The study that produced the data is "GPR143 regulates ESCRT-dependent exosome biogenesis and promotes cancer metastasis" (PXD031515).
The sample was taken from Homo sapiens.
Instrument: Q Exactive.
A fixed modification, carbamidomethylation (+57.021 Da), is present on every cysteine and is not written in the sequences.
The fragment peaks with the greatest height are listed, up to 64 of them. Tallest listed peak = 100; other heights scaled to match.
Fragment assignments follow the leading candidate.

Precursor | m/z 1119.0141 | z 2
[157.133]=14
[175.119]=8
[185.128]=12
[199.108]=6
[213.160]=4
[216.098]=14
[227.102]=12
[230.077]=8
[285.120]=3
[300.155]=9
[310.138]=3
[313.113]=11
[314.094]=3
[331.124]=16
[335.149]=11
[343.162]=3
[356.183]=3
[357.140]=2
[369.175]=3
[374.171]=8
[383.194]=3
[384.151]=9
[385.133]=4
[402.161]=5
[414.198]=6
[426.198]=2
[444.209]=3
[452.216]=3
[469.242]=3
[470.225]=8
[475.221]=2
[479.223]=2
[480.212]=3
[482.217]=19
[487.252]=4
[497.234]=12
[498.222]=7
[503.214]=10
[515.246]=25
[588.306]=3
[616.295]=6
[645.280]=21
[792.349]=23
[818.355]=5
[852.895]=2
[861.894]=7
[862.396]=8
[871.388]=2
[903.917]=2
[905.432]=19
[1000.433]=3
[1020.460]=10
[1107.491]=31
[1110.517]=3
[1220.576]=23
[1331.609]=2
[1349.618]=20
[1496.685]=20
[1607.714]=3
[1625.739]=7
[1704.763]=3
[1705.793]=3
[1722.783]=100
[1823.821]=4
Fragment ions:
1722.783: y13+
1107.491: y8+
515.246: b5+
1220.576: y9+
792.349: y5+
645.280: y4+
1496.685: y11+
1349.618: y10+
482.217: y3+
905.432: y6+
331.124: internal DNT
157.133: a2+
216.098: internal NT
497.234: b5-H2O+
185.128: b2+
227.102: internal PE
313.113: internal DNT-H2O
335.149: y2+
1020.460: y7+
503.214: internal PEFE
300.155: b3+
862.396: y13++ isotope
230.077: internal DN
175.119: y1+
374.171: internal PEF
861.894: y13++
498.222: b5-NH3+
1625.739: y12+
414.198: b4+
616.295: internal PEFEL
199.108: internal TP
487.252: a5+
1823.821: y14+
1705.793: y13-H2O+ isotope
1000.433: b9-NH3+
1607.714: y12-H2O+
1704.763: y13-H2O+
343.162: internal LDN
444.209: internal LDNT
871.388: b8-NH3+
852.895: y13-H2O++
475.221: internal TPEF
1331.609: y10-H2O+
Top hit: ALDNTPEFELSDIFYFCR (very high)
Mods: only the fixed ones
Molecular formula: C102H145N23O32S
Intensity explained: 88%
Source protein: Glycerol-3-phosphate acyltransferase 4 (GPAT4, Q86UL3)
Taxon: Homo sapiens